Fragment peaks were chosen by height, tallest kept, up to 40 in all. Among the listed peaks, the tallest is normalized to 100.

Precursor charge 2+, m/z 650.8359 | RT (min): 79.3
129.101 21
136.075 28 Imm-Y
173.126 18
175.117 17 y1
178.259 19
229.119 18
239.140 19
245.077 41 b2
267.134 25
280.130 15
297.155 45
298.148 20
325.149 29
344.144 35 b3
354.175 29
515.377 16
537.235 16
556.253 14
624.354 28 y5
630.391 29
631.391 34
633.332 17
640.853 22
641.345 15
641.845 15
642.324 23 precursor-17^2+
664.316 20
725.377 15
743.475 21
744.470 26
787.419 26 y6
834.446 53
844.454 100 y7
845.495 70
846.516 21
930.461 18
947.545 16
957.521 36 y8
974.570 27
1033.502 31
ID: EDVIGYALHQR (confidence 99%)
Elemental formula: C57H89N17O18 | Theoretical neutral mass: 1299.6571 Da | Error: +0.1 ppm | Cleavages seen: 6 of 10 | Residues the ladder does not order: E1-D2, A7-Q10

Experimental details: Recorded for this sample: organism: Saccharomyces cerevisiae. Enzymatic digestion was performed using trypsin. Method used for fragmentation: HCD.